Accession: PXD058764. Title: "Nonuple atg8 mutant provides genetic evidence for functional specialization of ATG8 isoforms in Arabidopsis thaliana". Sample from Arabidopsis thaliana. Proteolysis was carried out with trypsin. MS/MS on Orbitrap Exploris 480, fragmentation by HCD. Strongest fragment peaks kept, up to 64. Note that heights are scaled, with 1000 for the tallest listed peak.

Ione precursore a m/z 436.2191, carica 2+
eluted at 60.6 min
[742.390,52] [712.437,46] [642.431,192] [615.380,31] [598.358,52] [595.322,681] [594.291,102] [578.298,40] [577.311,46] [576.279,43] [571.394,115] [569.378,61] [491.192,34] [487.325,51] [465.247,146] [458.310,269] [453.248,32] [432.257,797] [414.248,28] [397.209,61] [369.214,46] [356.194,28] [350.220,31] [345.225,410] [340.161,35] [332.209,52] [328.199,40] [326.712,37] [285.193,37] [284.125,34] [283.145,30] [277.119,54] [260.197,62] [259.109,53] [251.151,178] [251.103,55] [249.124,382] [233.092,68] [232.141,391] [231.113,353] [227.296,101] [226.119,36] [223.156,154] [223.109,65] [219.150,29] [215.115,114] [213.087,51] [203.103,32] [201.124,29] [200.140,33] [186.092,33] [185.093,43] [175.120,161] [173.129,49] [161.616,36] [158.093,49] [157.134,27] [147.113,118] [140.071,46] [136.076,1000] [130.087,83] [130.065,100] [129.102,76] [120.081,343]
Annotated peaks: 175.120 is y(1)+ +R, 232.141 is y(2)+ +G, 345.225 is y(3)+ +L, 432.257 is y(4)+ +S, 595.322 is y(5)+ +Y, 742.390 is y(6)+ +F, 277.119 is b(2)+ +EF, 158.093 is y(1)-NH3+, 215.115 is y(2)-NH3+, 328.199 is y(3)-NH3+, 414.248 is y(4)-H2O+, 577.311 is y(5)-H2O+, 578.298 is y(5)-NH3+, 259.109 is b(2)-H2O+, 249.124 is a(2)+, 173.129 is int SL-CO, 201.124 is int SL, 223.109 is int YS-CO, 233.092 is int YS-H2O, 251.103 is int YS, 120.081 is imm. F, 136.076 is imm. Y
Peptide candidates:
1) EFYSLGR	99%
Formula: C40H58N10O12
Error: +0.1 ppm
Explained intensity: 61%
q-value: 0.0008
Order not fixed by the main ion series: none